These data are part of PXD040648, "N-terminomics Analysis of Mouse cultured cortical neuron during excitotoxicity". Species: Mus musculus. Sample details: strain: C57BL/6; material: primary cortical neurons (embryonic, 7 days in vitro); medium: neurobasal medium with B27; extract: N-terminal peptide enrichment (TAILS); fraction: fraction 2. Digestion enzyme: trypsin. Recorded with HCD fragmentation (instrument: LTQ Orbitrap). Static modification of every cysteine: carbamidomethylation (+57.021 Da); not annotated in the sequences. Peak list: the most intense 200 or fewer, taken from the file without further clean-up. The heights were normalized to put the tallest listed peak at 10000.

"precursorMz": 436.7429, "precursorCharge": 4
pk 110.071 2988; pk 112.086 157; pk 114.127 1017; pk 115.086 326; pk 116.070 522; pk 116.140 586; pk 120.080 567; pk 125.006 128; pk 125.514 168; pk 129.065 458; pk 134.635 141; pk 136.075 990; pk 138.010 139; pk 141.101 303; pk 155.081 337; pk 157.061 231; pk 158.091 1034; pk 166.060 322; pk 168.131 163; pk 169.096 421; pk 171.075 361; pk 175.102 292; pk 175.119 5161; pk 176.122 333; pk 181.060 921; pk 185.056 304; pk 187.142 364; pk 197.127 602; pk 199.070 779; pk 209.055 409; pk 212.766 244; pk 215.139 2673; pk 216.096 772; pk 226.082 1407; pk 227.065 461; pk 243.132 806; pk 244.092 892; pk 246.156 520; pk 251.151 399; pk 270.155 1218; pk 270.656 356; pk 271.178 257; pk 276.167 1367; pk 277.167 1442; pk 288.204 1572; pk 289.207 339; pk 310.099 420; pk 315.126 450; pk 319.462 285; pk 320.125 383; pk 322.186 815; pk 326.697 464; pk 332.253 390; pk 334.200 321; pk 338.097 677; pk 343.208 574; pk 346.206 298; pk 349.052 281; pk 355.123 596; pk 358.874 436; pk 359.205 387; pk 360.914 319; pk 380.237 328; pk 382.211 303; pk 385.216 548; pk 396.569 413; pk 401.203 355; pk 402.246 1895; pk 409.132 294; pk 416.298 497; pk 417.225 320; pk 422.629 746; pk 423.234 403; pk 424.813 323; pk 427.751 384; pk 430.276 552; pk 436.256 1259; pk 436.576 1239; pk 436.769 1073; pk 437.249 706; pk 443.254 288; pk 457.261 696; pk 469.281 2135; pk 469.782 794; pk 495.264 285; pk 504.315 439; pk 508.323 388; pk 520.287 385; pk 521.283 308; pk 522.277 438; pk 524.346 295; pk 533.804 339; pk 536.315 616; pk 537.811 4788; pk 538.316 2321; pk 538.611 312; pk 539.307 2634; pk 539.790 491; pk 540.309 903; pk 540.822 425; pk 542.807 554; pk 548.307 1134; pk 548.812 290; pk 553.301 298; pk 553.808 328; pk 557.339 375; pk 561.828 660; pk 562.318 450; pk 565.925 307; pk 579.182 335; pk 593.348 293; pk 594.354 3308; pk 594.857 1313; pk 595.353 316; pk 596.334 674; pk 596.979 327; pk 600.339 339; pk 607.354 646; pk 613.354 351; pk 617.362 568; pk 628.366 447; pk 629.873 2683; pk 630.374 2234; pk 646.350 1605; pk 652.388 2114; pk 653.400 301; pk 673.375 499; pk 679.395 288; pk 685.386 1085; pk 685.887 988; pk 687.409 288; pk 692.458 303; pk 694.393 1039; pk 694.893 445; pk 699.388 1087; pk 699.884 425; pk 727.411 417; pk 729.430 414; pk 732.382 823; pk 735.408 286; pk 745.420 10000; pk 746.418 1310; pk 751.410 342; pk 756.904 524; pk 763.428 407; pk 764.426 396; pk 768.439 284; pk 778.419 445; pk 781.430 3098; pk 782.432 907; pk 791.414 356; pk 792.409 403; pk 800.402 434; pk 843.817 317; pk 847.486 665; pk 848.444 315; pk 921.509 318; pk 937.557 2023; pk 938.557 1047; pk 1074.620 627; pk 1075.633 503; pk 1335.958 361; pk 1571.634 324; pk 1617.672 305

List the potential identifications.
LENEALHK[Dimethyl]EIHNLR
Confidence: 90%

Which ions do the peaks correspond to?
175.12	y(1)
288.20	y(2)
402.25	y(3)
539.31	y(4)
270.16	y(4)++
652.39	y(5)
326.70	y(5)++
781.43	y(6)
937.56	y(7)
469.28	y(7)++
1074.62	y(8)
537.81	y(8)++
358.87	y(8)+++
594.35	y(9)++
396.57	y(9)+++
629.87	y(10)++
694.39	y(11)++
751.41	y(12)++
243.13	b(2)
158.09	y(1)-NH3
271.18	y(2)-NH3
385.22	y(3)-NH3
522.28	y(4)-NH3
763.43	y(6)-H2O
382.21	y(6)-H2O++
685.39	y(11)-H2O++
215.14	a(2)
216.10	EN-CO internal
226.08	EN-H2O internal
244.09	EN internal
251.15	LH internal
322.19	ALH internal
423.23	HK[Dimethyl]E internal
536.32	LHK[Dimethyl]E internal
110.07	immonium H
112.09	immonium R-NH3
176.12	y(1) isotope
270.66	y(4)++ isotope
289.21	y(2) isotope
359.21	y(8)+++ isotope
469.78	y(7)++ isotope
538.32	y(8)++ isotope
540.31	y(4) isotope
594.86	y(9)++ isotope
630.37	y(10)++ isotope
685.89	y(11)-H2O++ isotope
694.89	y(11)++ isotope
764.43	y(6)-H2O isotope
782.43	y(6) isotope
938.56	y(7) isotope
1075.63	y(8) isotope

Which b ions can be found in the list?
b2.

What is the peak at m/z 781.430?
For m/z 781.430, the assignment is y(6): the last 6 residues (EIHNLR), charge 1+.

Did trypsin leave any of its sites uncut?
None.